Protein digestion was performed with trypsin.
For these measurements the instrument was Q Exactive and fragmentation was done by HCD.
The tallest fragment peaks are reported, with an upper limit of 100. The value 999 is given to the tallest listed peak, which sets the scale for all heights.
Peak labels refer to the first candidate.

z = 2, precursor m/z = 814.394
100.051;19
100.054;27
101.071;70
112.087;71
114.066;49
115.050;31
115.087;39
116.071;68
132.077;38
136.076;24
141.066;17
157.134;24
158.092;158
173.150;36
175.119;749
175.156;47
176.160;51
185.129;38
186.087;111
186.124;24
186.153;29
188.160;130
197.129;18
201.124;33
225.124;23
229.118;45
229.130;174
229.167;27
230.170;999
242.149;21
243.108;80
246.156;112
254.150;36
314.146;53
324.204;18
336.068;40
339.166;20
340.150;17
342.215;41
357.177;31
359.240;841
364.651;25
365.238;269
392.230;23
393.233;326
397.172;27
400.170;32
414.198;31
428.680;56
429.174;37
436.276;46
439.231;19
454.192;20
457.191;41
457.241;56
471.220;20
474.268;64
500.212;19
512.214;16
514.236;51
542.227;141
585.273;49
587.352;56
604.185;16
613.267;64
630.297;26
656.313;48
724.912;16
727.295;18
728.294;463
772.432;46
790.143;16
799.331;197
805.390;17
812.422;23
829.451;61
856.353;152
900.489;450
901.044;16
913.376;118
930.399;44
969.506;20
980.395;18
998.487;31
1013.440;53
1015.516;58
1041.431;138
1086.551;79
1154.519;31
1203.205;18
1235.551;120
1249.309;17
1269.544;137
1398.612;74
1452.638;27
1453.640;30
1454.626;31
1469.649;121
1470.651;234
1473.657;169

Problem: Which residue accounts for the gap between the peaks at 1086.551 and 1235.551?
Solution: With a residue mass of 148.997, cysteine (C) with methylthio (MMTS) blocking matches the gap of 149.000.

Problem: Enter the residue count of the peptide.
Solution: Length: 13 residues.

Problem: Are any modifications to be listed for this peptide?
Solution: Yes. To be listed: a TMT 6/10/11-plex tag on the N-terminus and methylthio (MMTS) blocking on C2.

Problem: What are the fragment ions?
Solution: {"immonium Q": 101.071, "immonium R-NH3": 112.087, "int. GG": 115.050, "immonium Y": 136.076, "int. LA-CO": 157.134, "y(1)-NH3+": 158.092, "y(1)+": 175.119, "int. LA": 185.129, "int. GQ": 186.087, "int. LD-CO": 201.124, "int. LD": 229.118, "y(2)-NH3+": 229.130, "whole tag": 230.170, "int. QL": 242.149, "int. GGQ": 243.108, "y(2)+": 246.156, "int. AGGQ": 314.146, "int. C[Methylthio]AD": 336.068, "y(3)-NH3+": 342.215, "int. QLD": 357.177, "y(3)+": 359.240, "a(1)+": 365.238, "b(1)+": 393.233, "int. GQLD": 414.198, "y(4)-NH3+": 457.241, "y(4)+": 474.268, "a(2)+": 514.236, "b(2)+": 542.227, "a(3)+": 585.273, "y(5)+": 587.352, "b(3)+": 613.267, "b(4)+": 728.294, "y(7)+": 772.432, "b(5)+": 799.331, "parent-H2O++": 805.390, "y(8)-NH3+": 812.422, "y(8)+": 829.451, "b(6)+": 856.353, "y(9)+": 900.489, "b(7)+": 913.376, "y(10)-NH3+": 998.487, "a(8)+": 1013.440, "y(10)+": 1015.516, "b(8)+": 1041.431, "y(11)+": 1086.551, "b(9)+": 1154.519, "y(12)+": 1235.551, "b(10)+": 1269.544}

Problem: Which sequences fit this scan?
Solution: [TMT6plex]-YC[Methylthio]ADAGGQLDLAR
Reliability: confident, 99%
Also possible: nothing close

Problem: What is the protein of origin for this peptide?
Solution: Acyl-CoA thioesterase 4 (LOC100344509, A0A5F9CWZ9), residues 77 to 89.

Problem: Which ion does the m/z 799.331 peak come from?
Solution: It is b(5)+ at m/z 799.331: the first 5 residues (YCADA), charge 1+.

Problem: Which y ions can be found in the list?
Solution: y1, y2, y3, y4, y5, y7, y8, y9, y10, y11 and y12.

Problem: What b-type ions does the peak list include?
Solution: b1, b2, b3, b4, b5, b6, b7, b8, b9 and b10.